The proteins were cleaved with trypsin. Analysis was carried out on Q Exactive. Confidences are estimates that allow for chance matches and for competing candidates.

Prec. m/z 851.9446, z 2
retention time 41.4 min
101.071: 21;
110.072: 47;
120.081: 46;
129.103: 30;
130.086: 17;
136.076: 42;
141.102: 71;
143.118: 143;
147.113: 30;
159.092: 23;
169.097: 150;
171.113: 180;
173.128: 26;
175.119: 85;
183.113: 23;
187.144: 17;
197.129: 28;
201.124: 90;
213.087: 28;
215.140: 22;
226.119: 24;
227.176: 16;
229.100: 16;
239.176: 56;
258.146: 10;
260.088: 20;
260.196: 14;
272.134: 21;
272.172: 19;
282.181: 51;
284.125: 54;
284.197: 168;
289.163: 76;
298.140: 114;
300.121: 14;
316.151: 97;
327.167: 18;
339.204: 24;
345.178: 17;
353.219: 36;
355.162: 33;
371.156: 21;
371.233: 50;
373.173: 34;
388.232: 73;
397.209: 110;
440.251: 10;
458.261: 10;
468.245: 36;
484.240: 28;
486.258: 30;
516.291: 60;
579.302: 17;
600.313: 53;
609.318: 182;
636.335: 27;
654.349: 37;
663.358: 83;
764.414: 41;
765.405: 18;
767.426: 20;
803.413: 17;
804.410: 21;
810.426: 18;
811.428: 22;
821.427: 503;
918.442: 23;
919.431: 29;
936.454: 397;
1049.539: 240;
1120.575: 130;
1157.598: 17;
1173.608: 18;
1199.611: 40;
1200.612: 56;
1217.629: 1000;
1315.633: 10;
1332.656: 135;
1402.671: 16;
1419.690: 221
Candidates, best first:
  GLISDPALDGTFQVNR (0.99)
Calculated monoisotopic mass: 1701.8686 Da
Share of listed intensity explained: 87%
Bonds covered: 13 of 15
Order not shown by the fragments: G1-L2, G10-T11
Explained peaks: 101.071: imm Q | 120.081: imm F | 141.102: internal PA-CO | 143.118: a2 | 169.097: internal PA | 171.113: b2 | 173.128: internal IS-CO | 175.119: y1 | 183.113: internal IS-H2O | 201.124: internal IS | 213.087: internal DP | 227.176: internal LI | 272.134: y2-NH3 | 282.181: internal PAL | 284.125: internal DPA | 284.197: b3 | 289.163: y2 | 298.140: internal ISD-H2O | 300.121: internal SDP | 316.151: internal ISD | 353.219: b4-H2O | 371.156: internal SDPA | 371.233: b4 | 388.232: y3 | 397.209: internal DPAL | 458.261: a5 | 468.245: b5-H2O | 486.258: b5 | 516.291: y4 | 600.313: y11-H2O++ | 609.318: y11++ | 636.335: b7-H2O | 654.349: b7 | 663.358: y5 | 767.426: b8 | 803.413: y7-H2O | 821.427: y7 | 918.442: y8-H2O | 919.431: y8-NH3 | 936.454: y8 | 1049.539: y9 | 1120.575: y10 | 1199.611: y11-H2O | 1200.612: y11-NH3 | 1217.629: y11 | 1332.656: y12 | 1402.671: y13-NH3 | 1419.690: y13